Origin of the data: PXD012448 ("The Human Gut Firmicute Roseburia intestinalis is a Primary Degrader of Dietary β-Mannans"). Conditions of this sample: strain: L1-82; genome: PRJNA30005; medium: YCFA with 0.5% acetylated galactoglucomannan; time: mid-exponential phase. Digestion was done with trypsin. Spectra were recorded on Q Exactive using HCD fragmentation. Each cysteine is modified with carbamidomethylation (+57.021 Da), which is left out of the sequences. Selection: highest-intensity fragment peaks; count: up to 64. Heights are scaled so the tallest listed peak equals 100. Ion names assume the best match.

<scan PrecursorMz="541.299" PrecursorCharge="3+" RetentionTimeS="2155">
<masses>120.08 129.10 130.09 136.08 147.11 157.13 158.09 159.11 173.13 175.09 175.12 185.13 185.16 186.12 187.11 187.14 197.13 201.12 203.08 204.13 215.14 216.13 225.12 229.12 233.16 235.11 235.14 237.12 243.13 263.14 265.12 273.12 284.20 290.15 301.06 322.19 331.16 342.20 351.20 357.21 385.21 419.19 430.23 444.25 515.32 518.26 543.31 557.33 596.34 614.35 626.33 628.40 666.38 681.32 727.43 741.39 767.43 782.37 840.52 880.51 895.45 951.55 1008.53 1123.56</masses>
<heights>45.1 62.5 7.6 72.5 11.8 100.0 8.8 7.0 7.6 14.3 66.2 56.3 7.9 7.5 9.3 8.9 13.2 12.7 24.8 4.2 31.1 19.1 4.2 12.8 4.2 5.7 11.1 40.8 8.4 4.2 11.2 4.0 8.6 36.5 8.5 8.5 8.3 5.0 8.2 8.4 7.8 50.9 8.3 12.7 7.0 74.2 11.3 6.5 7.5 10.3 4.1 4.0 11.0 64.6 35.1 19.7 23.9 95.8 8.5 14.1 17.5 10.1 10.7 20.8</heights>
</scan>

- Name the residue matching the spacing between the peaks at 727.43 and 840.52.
  Between the peaks lies a gap of 113.09, matching leucine or isoleucine (L/I), for which the residue mass is 113.08.

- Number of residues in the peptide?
  Peptide length = 14 residues.

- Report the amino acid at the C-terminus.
  It is arginine (R).

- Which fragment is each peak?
    157.13 a2+
  782.37 y6+
  518.26 y4+
  136.08 imm. Y
  175.12 y1+
  681.32 y5+
  185.13 b2+
  419.19 y3+
  237.12 int(TY-CO)
  290.15 y2+
  727.43 b7+
  215.14 int(IT)
  1123.56 y9+
  216.13 int(SK)
  895.45 y7+
  197.13 int(IT-H2O)
  229.12 int(DL)
  201.12 int(DL-CO)
  444.25 int(SKDL)
  265.12 int(TY)
  235.14 int(YV-CO)
  1008.53 y8+
  614.35 b6+
  187.11 int(VS)
  187.14 int(IT-CO)
  158.09 y1-NH3+
  284.20 b3+
  840.52 b8+
  357.21 int(KDL)
  331.16 int(SKD)
  430.23 int(VSKD)
  596.34 b6-H2O+
  159.11 int(VS-CO)
  342.20 int(DLI)
  263.14 int(YV)
  626.33 y10++
  273.12 y2-NH3+

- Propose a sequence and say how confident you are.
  {"ALVSKDLITYVEDR": "99%"}
Probable second peptide in the scan: MAITSAFTLK [z=2] - y1+ 147.11, b2+ 203.08, y6+ 666.38, y7+ 767.43, y8+ 880.51, y9+ 951.55